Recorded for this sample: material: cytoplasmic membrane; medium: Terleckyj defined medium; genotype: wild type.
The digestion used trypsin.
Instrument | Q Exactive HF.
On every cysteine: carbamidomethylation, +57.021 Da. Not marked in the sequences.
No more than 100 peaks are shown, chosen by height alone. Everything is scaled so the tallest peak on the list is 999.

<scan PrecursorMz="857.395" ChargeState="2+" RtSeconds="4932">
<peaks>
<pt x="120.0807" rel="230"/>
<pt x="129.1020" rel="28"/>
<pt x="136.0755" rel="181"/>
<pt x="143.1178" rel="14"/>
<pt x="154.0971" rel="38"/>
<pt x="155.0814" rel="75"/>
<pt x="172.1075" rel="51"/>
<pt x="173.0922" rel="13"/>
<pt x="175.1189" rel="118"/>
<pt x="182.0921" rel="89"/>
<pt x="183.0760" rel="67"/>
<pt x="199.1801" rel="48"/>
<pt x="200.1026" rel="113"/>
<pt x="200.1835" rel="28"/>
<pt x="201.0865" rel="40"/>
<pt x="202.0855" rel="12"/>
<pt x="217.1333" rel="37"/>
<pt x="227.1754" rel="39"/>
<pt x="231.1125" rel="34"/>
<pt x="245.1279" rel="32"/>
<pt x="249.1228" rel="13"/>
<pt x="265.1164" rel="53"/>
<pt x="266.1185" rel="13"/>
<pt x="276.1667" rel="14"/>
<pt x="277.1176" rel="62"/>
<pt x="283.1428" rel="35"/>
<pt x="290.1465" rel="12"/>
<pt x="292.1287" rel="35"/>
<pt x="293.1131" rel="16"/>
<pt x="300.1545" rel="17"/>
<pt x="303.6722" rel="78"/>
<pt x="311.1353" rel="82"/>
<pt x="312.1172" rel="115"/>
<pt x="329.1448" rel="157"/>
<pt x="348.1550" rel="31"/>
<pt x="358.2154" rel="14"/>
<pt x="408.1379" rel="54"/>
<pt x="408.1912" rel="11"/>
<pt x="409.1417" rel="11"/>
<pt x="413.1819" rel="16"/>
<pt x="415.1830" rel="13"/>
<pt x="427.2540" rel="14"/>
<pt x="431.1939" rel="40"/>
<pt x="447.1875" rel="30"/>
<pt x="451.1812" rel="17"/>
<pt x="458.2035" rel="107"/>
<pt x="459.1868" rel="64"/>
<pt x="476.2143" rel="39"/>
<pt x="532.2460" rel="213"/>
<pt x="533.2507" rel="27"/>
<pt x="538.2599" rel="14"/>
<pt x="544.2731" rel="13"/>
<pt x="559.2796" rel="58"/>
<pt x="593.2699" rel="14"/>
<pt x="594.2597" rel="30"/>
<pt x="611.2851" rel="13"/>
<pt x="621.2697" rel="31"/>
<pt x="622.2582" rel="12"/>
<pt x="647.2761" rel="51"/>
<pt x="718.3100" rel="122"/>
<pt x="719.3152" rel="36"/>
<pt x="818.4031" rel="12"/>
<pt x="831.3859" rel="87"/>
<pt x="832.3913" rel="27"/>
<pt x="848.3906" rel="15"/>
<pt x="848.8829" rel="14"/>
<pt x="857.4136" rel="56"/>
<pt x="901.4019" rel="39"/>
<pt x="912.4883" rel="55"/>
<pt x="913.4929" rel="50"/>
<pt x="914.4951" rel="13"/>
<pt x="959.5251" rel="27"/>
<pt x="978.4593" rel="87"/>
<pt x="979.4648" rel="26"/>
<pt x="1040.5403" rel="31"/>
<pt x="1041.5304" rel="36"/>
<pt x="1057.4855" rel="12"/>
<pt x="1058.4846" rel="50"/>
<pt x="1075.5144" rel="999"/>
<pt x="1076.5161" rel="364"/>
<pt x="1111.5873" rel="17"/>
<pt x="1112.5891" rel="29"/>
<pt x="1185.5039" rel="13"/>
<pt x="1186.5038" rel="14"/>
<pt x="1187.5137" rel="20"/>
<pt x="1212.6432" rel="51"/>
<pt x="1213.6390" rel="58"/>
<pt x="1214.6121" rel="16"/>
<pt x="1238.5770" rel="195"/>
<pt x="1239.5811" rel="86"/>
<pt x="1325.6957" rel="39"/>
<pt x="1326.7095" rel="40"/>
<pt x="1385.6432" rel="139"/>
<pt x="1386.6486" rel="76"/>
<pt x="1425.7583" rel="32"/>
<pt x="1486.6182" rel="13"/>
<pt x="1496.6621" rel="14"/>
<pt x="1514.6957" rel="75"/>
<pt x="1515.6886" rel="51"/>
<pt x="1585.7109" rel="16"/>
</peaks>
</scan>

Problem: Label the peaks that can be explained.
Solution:
| m/z | ion |
|---|---|
| 175.1189 | y1 |
| 290.1465 | y2 |
| 532.2460 | y4 |
| 647.2761 | y5 |
| 718.3100 | y6 |
| 831.3859 | y7 |
| 978.4593 | y8 |
| 1075.5144 | y9 |
| 538.2599 | y9++ |
| 1238.5770 | y10 |
| 1385.6432 | y11 |
| 1514.6957 | y12 |
| 1585.7109 | y13 |
| 200.1026 | b2 |
| 329.1448 | b3 |
| 476.2143 | b4 |
| 1058.4846 | y9-NH3 |
| 611.2851 | y10-NH3++ |
| 1496.6621 | y12-H2O |
| 182.0921 | b2-H2O |
| 183.0760 | b2-NH3 |
| 311.1353 | b3-H2O |
| 312.1172 | b3-NH3 |
| 458.2035 | b4-H2O |
| 459.1868 | b4-NH3 |
| 621.2697 | b5-H2O |
| 172.1075 | a2 |
| 848.3906 | precursor-H2O++ |
| 173.0922 | internal AE-CO |
| 201.0865 | internal AE |
| 217.1333 | internal PF-CO |
| 245.1279 | internal PF |
| 249.1228 | internal EF-CO |
| 277.1176 | internal EF |
| 300.1545 | internal LAD |
| 348.1550 | internal AEF |
| 408.1912 | internal FYP |
| 544.2731 | internal PFLAD |
| 120.0807 | imm F |
| 136.0755 | imm Y |
| 533.2507 | y4 isotope |
| 719.3152 | y6 isotope |
| 832.3913 | y7 isotope |
| 979.4648 | y8 isotope |
| 1076.5161 | y9 isotope |
| 1239.5811 | y10 isotope |
| 1386.6486 | y11 isotope |
| 1515.6886 | y12 isotope |

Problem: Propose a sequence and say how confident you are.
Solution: QAEFYPFLADNQDR (0.99)

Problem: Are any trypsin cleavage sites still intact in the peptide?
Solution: No missed sites.

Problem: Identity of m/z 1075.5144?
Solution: m/z 1075.5144 is labelled y9, which refers to the last 9 residues (PFLADNQDR), charge 1+.

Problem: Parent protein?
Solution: CRISPR-associated endonuclease Cas9 (cas9, Q8DTE3), residues 426 to 439.